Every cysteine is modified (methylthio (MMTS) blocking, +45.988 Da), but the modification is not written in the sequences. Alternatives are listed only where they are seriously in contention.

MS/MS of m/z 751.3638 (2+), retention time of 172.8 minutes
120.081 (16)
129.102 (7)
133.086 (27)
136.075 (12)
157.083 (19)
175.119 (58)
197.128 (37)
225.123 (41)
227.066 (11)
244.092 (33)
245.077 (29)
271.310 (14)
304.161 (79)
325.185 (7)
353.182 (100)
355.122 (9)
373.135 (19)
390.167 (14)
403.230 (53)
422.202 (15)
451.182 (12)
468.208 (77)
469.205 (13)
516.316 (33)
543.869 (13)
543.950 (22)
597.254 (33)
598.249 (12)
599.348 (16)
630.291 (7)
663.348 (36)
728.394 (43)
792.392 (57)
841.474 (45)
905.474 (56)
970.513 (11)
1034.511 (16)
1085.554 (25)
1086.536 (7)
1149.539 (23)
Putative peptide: (pyro)-QLQDELEM(ox)LVER
Estimated probability: 99%
Alternatives: none in contention
PTMs: cyclisation to pyroglutamate on the N-terminus and oxidation on M8
Precursor error: +0.0 ppm
Backbone bonds with an ion: 10 of 11
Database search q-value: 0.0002
Residues the ladder does not order: Q1-L2
Assigned peaks:
y1: 175.12
a2: 197.13
b2: 225.12
internal DE-H2O: 227.07
internal QD: 244.09
internal DE: 245.08
y2: 304.16
a3: 325.19
b3: 353.18
internal QDE-H2O: 355.12
internal QDE: 373.14
internal LEM(ox): 390.17
y3: 403.23
b4-NH3: 451.18
b4: 468.21
y4: 516.32
b5: 597.25
y5-CH4SO: 599.35
y5: 663.35
y6-CH4SO: 728.39
y6: 792.39
y7-CH4SO: 841.47
y7: 905.47
y8-CH4SO: 970.51
y8: 1034.51
y9: 1149.54

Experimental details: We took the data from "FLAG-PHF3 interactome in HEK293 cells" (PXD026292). The sample was obtained from Homo sapiens. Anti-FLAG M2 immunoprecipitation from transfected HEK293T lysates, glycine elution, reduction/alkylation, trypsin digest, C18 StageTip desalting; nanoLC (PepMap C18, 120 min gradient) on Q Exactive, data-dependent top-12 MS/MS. Sample conditions: strain: HEK293T; material: cells (anti-FLAG immunoprecipitate); time: 48 h after transfection. Protease: trypsin. How were the spectra acquired? On Q Exactive, using HCD.